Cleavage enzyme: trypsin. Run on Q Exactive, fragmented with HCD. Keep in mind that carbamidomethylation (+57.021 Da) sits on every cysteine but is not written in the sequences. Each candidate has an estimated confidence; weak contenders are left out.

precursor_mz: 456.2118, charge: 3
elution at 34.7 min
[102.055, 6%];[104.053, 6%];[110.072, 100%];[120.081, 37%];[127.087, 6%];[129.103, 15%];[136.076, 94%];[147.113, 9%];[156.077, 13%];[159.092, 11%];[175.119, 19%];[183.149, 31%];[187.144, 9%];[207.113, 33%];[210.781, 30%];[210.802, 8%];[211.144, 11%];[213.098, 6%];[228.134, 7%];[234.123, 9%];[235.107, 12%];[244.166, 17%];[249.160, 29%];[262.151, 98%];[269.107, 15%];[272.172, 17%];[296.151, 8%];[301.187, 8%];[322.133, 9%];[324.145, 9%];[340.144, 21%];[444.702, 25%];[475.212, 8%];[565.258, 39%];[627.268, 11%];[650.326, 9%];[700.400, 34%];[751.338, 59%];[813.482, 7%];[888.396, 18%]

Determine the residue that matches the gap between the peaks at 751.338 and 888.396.
Between the peaks lies a gap of 137.058, matching histidine (H), for which the residue mass is 137.059.

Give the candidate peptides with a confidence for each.
IYAMHWSTDSR (99%)

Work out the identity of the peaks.
104.053 [imm. M], 110.072 [imm. H], 136.076 [imm. Y], 159.092 [imm. W], 175.119 [y1], 207.113 [int(YA-CO)], 235.107 [int(YA)], 249.160 [a2], 262.151 [y2], 269.107 [int(MH)], 296.151 [int(HW-CO)], 324.145 [int(HW)], 340.144 [int(AMH)], 444.702 [y7^2], 565.258 [y5], 627.268 [y10^2], 751.338 [y6], 888.396 [y7]

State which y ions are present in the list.
y1, y2, y5, y6, y7 and y10.

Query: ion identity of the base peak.
The ion observed at m/z 110.072 is imm. H. It represents the immonium ion of histidine.